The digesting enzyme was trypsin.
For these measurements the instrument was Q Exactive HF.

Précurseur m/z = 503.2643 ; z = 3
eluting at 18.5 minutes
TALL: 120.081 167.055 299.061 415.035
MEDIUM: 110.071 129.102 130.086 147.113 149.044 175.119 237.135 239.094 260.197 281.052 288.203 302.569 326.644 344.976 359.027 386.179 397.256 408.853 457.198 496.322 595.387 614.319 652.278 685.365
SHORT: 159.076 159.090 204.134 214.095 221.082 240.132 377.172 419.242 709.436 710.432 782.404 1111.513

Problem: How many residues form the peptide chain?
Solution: 13 amino acid residues.

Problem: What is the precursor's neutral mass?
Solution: 1506.771 Da, where the mass equals 3 times (m/z − 1.00728).

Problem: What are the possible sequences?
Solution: ERHDGGFNVVHIK (99%)

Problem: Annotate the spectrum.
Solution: [(110.071, "imm H"), (120.081, "imm F"), (129.102, "y1-H2O+"), (130.086, "y1-NH3+"), (147.113, "y1+"), (260.197, "y2+"), (326.644, "b6++"), (397.256, "y3+"), (457.198, "b8++"), (496.322, "y4+"), (595.387, "y5+"), (652.278, "b6+"), (709.436, "y6+"), (1111.513, "b10+")]

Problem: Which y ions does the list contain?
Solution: y1, y2, y3, y4, y5 and y6.

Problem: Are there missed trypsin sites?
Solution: missed=1; after R2.